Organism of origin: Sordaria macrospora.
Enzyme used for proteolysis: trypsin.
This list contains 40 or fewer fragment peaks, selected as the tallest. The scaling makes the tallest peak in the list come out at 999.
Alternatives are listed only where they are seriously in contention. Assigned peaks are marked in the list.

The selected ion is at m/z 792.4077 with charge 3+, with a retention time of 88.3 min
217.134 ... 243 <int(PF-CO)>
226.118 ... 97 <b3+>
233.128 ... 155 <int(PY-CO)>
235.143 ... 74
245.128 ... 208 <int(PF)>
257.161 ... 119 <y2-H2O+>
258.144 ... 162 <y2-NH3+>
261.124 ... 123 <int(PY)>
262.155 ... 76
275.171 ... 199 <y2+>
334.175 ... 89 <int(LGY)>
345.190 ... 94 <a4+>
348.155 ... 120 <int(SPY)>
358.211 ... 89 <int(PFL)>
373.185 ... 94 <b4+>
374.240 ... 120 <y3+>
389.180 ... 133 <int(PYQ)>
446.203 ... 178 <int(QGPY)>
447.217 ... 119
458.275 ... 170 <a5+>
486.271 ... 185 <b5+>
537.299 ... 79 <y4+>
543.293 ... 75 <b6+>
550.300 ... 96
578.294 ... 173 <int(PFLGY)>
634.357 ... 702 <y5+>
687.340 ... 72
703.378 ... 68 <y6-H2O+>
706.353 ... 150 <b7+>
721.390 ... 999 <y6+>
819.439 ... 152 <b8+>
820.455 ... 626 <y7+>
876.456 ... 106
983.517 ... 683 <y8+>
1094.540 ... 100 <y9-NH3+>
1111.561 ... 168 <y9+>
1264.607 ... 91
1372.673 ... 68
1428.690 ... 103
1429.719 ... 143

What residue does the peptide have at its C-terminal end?
The residue is lysine (K).

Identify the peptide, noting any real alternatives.
1. GAPFLGYLQGPYQYVSPYVQK | high, 99%

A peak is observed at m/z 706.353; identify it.
The peak at m/z 706.353 is assigned to b7+, which represents the first 7 residues (GAPFLGY), charge 1+.